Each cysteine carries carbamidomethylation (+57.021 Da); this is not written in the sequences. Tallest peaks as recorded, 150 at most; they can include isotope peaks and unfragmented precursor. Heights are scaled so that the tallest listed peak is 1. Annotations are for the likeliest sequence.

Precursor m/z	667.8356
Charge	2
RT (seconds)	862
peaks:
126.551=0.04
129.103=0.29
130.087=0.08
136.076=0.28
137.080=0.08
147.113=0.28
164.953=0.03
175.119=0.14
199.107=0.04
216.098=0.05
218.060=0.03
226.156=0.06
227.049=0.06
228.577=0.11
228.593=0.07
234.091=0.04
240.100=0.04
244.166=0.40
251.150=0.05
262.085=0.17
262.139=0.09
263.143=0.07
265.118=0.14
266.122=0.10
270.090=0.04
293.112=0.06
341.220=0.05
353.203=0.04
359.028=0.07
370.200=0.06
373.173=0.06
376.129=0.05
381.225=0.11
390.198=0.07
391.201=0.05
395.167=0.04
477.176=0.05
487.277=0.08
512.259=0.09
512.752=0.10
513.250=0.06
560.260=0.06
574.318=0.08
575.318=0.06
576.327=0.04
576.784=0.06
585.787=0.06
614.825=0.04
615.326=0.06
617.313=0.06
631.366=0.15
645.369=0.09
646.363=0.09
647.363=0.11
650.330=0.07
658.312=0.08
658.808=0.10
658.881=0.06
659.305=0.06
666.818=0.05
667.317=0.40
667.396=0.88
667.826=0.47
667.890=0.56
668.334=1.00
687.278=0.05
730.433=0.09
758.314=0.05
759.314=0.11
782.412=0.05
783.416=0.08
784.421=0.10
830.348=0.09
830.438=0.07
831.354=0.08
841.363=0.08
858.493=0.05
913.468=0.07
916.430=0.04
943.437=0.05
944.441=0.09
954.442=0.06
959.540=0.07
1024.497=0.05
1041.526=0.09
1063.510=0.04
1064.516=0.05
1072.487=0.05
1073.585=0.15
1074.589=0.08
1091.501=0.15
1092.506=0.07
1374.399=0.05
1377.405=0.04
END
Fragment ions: 147.113: y1 +K, 244.166: y2 +P, 381.225: y3 +H, 631.366: y5 +HL, 730.433: y6 +V, 858.493: y7 +Q, 959.540: y8 +T, 1073.585: y9 +N, 617.313: y10(2+) +C, 262.085: b2 +TC, 376.129: b3 +N, 477.176: b4 +T, 841.363: b7 +QVH, 954.442: b8 +L, 1091.501: b9 +H, 129.103: y1-H2O, 130.087: y1-NH3, 226.156: y2-H2O, 687.278: b6-NH3, 234.091: a2, 1063.510: a9, 487.277: int. VHLH, 1064.516: a9 iso1, 1074.589: y9 iso1, 1092.506: b9 iso1
Proposed sequence: TCNTQVHLHPK - 99%
Mods: only the fixed ones | Matched intensity: 26% | Backbone bonds with an ion: 10 of 10 | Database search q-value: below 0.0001 | Protein match: Ubiquitin carboxyl-terminal hydrolase CYLD (CYLD, Q9NQC7) | Organism: Homo sapiens
Probable second peptide in the scan: YEQEHAAIQDK, charge 2, m/z 666.32; its peaks: 262.139: y2, 293.112: b2, 390.198: y3, 574.318: y5, 758.314: b6, 782.412: y7

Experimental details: The sample was prepared from Homo sapiens. Experimental condition: material: stress granule immunoprecipitate; genotype: FUS P525L; treatment: anti-GFP pull-down (GFP-G3BP1); stress: sodium arsenite 0.5 mM. Digested with trypsin. These are HCD spectra acquired on Orbitrap Exploris 480.